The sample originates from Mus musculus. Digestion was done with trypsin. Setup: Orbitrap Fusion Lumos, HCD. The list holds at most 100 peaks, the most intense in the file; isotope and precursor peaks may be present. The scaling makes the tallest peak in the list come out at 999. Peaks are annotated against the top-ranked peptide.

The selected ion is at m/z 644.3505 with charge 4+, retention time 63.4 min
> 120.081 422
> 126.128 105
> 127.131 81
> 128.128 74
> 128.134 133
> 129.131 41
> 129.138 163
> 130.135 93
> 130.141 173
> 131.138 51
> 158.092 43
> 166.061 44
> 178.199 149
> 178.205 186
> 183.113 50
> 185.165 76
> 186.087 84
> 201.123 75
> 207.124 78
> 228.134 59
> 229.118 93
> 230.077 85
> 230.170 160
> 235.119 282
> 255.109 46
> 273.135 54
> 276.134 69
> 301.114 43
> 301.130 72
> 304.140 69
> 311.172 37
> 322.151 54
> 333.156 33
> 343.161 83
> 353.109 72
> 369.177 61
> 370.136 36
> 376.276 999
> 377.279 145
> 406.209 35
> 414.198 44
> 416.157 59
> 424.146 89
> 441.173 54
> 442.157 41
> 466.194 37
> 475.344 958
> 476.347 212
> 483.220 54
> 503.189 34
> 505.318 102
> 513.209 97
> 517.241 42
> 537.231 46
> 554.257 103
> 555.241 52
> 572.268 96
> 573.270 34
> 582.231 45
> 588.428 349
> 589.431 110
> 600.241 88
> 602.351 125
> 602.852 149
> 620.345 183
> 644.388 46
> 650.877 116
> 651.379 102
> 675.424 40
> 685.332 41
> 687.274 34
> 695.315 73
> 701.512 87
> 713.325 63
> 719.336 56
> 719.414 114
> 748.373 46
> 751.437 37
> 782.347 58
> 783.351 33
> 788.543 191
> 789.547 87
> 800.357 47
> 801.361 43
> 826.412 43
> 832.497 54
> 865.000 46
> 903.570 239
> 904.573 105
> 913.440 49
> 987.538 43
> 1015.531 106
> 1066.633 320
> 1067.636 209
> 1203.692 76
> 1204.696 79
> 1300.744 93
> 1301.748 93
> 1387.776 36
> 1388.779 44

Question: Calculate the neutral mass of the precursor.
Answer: The value is 2573.373 Da, the product of (m/z − 1.00728) and 4.

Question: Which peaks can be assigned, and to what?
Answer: 376.276 (y1), 475.344 (y2), 588.428 (y3), 701.512 (y4), 788.543 (y5), 903.570 (y6), 1066.633 (y7), 1203.692 (y8), 602.351 (y8^2), 1300.744 (y9), 650.877 (y9^2), 1387.776 (y10), 229.118 (b2), 343.161 (b3), 414.198 (b4), 572.268 (b6), 719.336 (b7), 483.220 (b5-H2O), 554.257 (b6-H2O), 555.241 (b6-NH3), 201.123 (a2), 158.092 (internal NA-CO), 186.087 (internal NA), 207.124 (internal PH-CO), 228.134 (internal GAV), 230.077 (internal DN), 235.119 (internal PH), 273.135 (internal HY-CO), 276.134 (internal FQ), 301.114 (internal DNA), 301.130 (internal HY), 304.140 (internal SPH-H2O), 322.151 (internal SPH), 333.156 (internal FQG), 416.157 (internal HYD), 503.189 (internal HYDS), 513.209 (internal PHYD), 600.241 (internal PHYDS), 713.325 (internal PHYDSL), 120.081 (imm(F)), 230.170 (whole tag), 126.128 (reporter ion), 127.131 (reporter ion), 128.128 (reporter ion), 128.134 (reporter ion), 129.131 (reporter ion), 129.138 (reporter ion), 130.135 (reporter ion), 130.141 (reporter ion), 131.138 (reporter ion), 377.279 (y1 isotope), 476.347 (y2 isotope), 573.270 (b6 isotope), 589.431 (y3 isotope), 602.852 (y8^2 isotope), 651.379 (y9^2 isotope), 789.547 (y5 isotope), 904.573 (y6 isotope), 1067.636 (y7 isotope), 1204.696 (y8 isotope), 1301.748 (y9 isotope), 1388.779 (y10 isotope)

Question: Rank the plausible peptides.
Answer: LDNASAFQGAVISPHYDSLLVK(tmt)
P(correct): 99%
Lower-ranked matches: -